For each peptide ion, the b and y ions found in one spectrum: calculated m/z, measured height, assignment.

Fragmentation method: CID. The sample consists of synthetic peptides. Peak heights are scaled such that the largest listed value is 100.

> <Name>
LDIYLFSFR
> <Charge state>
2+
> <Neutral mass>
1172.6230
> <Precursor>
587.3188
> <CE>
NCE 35
#	mz	I(rel)	Ion
1	175.1190	2.3	y1
2	229.1183	11.6	b2
3	322.1874	13.5	y2
4	335.1896	1.3	y5 2+
5	342.2024	19.5	b3
6	409.2194	41.7	y3
7	416.7213	0.4	y6 2+
8	473.2633	24.5	y7 2+
9	505.2657	36.2	b4
10	530.7767	8.6	y8 2+
11	556.2878	100.0	y4
12	618.3497	44.0	b5
13	669.3719	75.0	y5
14	765.4182	27.2	b6
15	832.4352	89.4	y6
16	852.4502	8.6	b7
17	945.5193	42.1	y7
18	999.5186	2.7	b8
19	1060.5463	6.9	y8

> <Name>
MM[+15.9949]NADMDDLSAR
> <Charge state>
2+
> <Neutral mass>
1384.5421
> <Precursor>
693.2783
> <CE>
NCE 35
#	mz	I(rel)	Ion
1	246.1561	7.0	y2
2	279.0832	15.5	b2
3	333.1881	21.9	y3
4	393.1261	12.3	b3
5	404.1869	0.8	y7 2+
6	446.2722	17.3	y4
7	461.7004	1.1	y8 2+
8	464.1632	27.0	b4
9	554.2404	9.7	y10 2+
10	561.2991	27.1	y5
11	579.1901	25.5	b5
12	627.7581	35.6	y11 2+
13	676.3260	53.3	y6
14	710.2307	9.1	b6
15	807.3665	41.6	y7
16	825.2576	12.8	b7
17	922.3935	83.3	y8
18	940.2845	10.3	b8
19	993.4306	26.0	y9
20	1053.3685	8.9	b9
21	1107.4735	100.0	y10
22	1140.4006	3.4	b10
23	1211.4377	4.8	b11
24	1254.5089	2.6	y11

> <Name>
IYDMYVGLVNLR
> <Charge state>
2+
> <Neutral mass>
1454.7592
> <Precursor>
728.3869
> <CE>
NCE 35
#	mz	I(rel)	Ion
1	277.1547	4.3	b2
2	288.2030	2.5	y2
3	385.7478	0.3	y7 2+
4	392.1816	15.0	b3
5	402.2459	30.4	y3
6	501.3144	36.8	y4
7	523.2221	8.3	b4
8	590.3132	0.7	y10 2+
9	614.3984	12.1	y5
10	671.4199	100.0	y6
11	686.2854	25.2	b5
12	770.4883	46.7	y7
13	785.3538	48.9	b6
14	842.3753	9.0	b7
15	933.5516	27.3	y8
16	955.4594	26.9	b8
17	1054.5278	27.4	b9
18	1064.5922	8.2	y9
19	1168.5707	5.1	b10
20	1179.6190	29.2	y10
21	1281.6548	4.2	b11
22	1342.6824	0.7	y11

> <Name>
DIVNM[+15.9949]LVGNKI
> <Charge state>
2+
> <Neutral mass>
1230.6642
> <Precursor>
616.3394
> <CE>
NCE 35
#	mz	I(rel)	Ion
1	229.1183	14.4	b2
2	260.1969	15.9	y2
3	322.2105	0.3	y6 2+
4	328.1867	10.5	b3
5	374.2398	5.9	y3
6	431.2613	88.5	y4
7	442.2296	3.9	b4
8	452.7497	2.0	y8 2+
9	502.2839	34.0	y9 2+
10	530.3297	27.5	y5
11	550.7921	33.5	b10 2+
12	558.8259	4.7	y10 2+
13	589.2650	11.2	b5
14	643.4138	7.5	y6
15	702.3491	25.6	b6
16	790.4492	10.0	y7
17	801.4175	100.0	b7
18	858.4390	10.0	b8
19	904.4921	38.4	y8
20	972.4819	29.8	b9
21	1003.5605	17.7	y9
22	1100.5769	7.4	b10
23	1116.6445	0.1	y10

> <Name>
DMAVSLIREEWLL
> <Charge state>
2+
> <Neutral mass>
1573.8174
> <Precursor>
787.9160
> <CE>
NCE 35
#	mz	I(rel)	Ion
1	245.1860	3.7	y2
2	247.0747	1.1	b2
3	318.1118	2.3	b3
4	417.1802	2.9	b4
5	423.2294	0.2	y6 2+
6	431.2653	7.6	y3
7	504.2122	0.7	b5
8	508.2657	0.4	b9 2+
9	536.3135	0.2	y8 2+
10	560.3079	1.5	y4
11	572.7870	2.1	b10 2+
12	617.2963	3.5	b6
13	629.3637	5.8	y10 2+
14	664.8823	3.8	y11 2+
15	665.8267	49.0	b11 2+
16	689.3505	3.4	y5
17	722.3687	100.0	b12 2+
18	730.3804	8.7	b7
19	730.4025	8.7	y12 2+
20	845.4516	9.3	y6
21	886.4815	5.4	b8
22	958.5356	7.0	y7
23	1015.5241	3.9	b9
24	1071.6198	2.5	y8
25	1144.5667	29.0	b10
26	1158.6517	8.2	y9
27	1257.7201	2.6	y10
28	1328.7573	0.8	y11
29	1330.6460	21.6	b11
30	1443.7301	0.5	b12
31	1459.7977	0.1	y12

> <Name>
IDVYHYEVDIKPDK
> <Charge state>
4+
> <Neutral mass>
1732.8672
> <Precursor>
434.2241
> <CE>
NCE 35
#	mz	I(rel)	Ion
1	131.5735	0.2	y2 2+
2	147.1128	3.2	y1
3	163.1007	0.1	y4 3+
4	229.1183	21.4	b2
5	244.1474	1.3	y4 2+
6	262.1397	0.9	y2
7	272.1605	0.1	y7 3+
8	314.6581	2.0	b5 2+
9	315.1747	1.0	y8 3+
10	328.1867	3.2	b3
11	358.2029	1.1	y6 2+
12	359.1925	36.0	y3
13	369.5291	1.4	y9 3+
14	407.7371	4.2	y7 2+
15	415.2154	5.2	y10 3+
16	460.7111	2.4	b7 2+
17	487.2875	4.4	y4
18	491.2500	1.5	b4
19	491.5855	1.5	b12 3+
20	529.9279	7.2	b13 3+
21	540.9350	100.0	y13 3+
22	553.7900	9.3	y9 2+
23	567.7587	52.2	b9 2+
24	600.3715	1.9	y5
25	622.3195	14.1	y10 2+
26	624.3008	2.6	b10 2+
27	628.3090	2.1	b5
28	688.3483	0.1	b11 2+
29	703.8512	17.3	y11 2+
30	715.3985	1.8	y6
31	736.8746	0.1	b12 2+
32	753.3854	0.1	y12 2+
33	791.3723	1.2	b6
34	794.3881	0.1	b13 2+
35	814.4669	0.8	y7
36	920.4149	7.8	b7
37	943.5095	0.2	y8
38	1019.4833	1.2	b8
39	1106.5729	0.2	y9
40	1134.5103	1.6	b9
41	1247.5942	0.1	b10

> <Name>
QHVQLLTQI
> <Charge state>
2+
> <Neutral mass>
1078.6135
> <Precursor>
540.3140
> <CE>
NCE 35
#	mz	I(rel)	Ion
1	247.1295	0.1	b4 2+
2	260.1605	13.9	y2
3	266.1248	1.2	b2
4	303.6715	0.2	b5 2+
5	360.2136	6.2	b6 2+
6	361.2082	58.5	y3
7	365.1932	3.4	b3
8	410.7374	21.2	b7 2+
9	474.7667	54.2	b8 2+
10	476.2847	3.8	y8 2+
11	493.2518	9.5	b4
12	587.3763	8.3	y5
13	606.3358	19.3	b5
14	715.4349	2.6	y6
15	719.4199	100.0	b6
16	814.5033	1.4	y7
17	820.4676	25.8	b7
18	948.5261	12.9	b8
19	951.5622	0.1	y8